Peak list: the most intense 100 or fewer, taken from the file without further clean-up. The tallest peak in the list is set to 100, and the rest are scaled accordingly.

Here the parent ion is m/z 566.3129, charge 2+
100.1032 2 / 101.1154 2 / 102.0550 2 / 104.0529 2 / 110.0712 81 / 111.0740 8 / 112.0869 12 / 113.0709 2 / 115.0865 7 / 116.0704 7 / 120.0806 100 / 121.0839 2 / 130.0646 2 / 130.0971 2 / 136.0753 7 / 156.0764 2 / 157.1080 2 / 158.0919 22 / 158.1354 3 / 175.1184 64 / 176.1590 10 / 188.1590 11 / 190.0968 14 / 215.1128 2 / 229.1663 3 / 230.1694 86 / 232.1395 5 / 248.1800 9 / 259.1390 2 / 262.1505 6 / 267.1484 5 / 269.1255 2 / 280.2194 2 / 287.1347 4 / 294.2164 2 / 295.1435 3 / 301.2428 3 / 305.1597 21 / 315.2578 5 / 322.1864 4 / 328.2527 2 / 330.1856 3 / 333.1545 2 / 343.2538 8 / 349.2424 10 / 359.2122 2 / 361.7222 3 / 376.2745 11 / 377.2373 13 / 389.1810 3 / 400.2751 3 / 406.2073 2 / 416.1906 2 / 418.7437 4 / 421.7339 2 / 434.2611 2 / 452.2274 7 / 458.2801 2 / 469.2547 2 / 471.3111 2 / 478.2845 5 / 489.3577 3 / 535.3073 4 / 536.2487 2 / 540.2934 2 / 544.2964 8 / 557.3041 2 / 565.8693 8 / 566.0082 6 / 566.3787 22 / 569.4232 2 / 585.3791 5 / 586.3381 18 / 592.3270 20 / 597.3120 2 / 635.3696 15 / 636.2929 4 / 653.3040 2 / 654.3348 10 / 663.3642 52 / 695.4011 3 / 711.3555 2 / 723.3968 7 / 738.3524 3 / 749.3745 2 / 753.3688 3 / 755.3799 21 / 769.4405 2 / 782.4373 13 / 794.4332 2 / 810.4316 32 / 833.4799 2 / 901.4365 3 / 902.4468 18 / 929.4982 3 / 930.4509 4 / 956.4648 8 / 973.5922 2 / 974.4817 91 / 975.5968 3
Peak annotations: y1 at 175.12, y2 at 322.19, y3 at 469.25, y4 at 540.29, y5 at 597.31, y6 at 654.33, y7 at 755.38, b1 at 377.24, b2 at 478.28, b3 at 535.31, b4 at 592.33, b5 at 663.36, b6 at 810.43, y1-H2O at 157.11, y1-NH3 at 158.09, y2-NH3 at 305.16, y3-NH3 at 452.23, y7-NH3 at 738.35, a1 at 349.24, a5 at 635.37, a6 at 782.44, parent-H2O^2+ at 557.30, internal TGGA at 287.13, internal GGAF at 333.15, imm(R-NH3) at 112.09, imm(F) at 120.08, whole tag at 230.17, imm(F) 13C at 121.08
Top candidate: [TMT6plex]-FTGGAFFR [99%]
Modifications: a TMT 6/10/11-plex tag on the N-terminus
Formula: C52[13C]4H79N12[15N]O12
Calculated monoisotopic mass: 1130.6076 Da
Error: +3.2 ppm
Intensity explained: 51%
Bonds covered: 7 of 7
Measured neutral mass: 1130.611 Da

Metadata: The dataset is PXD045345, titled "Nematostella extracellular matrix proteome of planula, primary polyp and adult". In terms of species, the sample is from Nematostella vectensis. Sample conditions: material: decellularized mesoglea (extracellular matrix). Cleaved with trypsin. The data come from Q Exactive.